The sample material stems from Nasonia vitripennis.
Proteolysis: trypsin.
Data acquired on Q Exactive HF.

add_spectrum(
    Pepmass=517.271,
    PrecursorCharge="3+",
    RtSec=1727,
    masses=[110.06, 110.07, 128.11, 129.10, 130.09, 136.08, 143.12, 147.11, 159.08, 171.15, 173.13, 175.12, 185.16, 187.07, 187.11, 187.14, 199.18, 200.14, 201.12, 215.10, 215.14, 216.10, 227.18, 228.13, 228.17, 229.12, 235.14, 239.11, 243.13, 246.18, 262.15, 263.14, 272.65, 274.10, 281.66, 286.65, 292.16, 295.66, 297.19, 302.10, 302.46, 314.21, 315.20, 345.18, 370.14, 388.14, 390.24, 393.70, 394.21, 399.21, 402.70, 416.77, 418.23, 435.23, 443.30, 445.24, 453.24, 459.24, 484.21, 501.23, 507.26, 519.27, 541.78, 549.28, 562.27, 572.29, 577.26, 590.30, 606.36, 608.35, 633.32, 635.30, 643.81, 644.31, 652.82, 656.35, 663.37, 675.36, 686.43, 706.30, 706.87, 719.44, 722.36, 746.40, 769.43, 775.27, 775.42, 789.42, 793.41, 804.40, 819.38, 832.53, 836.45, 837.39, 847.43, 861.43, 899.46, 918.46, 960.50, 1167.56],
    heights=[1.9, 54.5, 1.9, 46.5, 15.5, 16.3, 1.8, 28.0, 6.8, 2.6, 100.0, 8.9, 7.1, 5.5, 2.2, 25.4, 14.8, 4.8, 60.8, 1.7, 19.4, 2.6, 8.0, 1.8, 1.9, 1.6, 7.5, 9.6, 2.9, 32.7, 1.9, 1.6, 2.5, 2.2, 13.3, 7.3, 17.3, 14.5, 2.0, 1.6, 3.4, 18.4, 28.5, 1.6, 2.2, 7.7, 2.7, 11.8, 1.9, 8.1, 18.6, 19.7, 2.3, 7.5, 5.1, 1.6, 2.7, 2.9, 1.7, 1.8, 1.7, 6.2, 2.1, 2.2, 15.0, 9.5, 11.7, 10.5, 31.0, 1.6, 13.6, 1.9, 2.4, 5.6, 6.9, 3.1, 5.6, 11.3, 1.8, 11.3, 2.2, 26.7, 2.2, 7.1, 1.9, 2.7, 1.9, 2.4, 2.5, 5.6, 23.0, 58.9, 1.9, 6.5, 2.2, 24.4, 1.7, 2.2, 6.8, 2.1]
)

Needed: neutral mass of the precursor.
Applying (m/z − 1.00728) × 3 yields 1548.791 Da.

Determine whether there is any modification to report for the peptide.
None to report.

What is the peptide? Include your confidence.
HTLTHVDINTGDVK - high, 99%

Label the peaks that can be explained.
110.07 immonium H, 129.10 y1-18, 130.09 y1-17, 147.11 y1, 228.17 y2-18, 239.11 b2, 246.18 y2, 274.10 TGD internal, 286.65 b5-18(2+), 295.66 b5(2+), 388.14 NTGD internal, 393.70 b7-18(2+), 402.70 b7(2+), 418.23 y4, 435.23 b4-18, 453.24 b4, 459.24 b8(2+), 507.26 b9-18(2+), 519.27 y5, 549.28 y10(2+), 572.29 b5-18, 590.30 b5, 633.32 y6, 643.81 b12-18(2+), 644.31 b12-17(2+), 652.82 b12(2+), 656.35 y12(2+), 706.87 y13(2+), 746.40 y7, 804.40 b7, 861.43 y8, 899.46 b8-18, 960.50 y9
Probably co-isolated: TVLIYKPAK [z=2] - 201.12 b2, 314.21 b3, 315.20 y3, 443.30 y4, 606.36 y5, 719.44 y6, 832.53 y7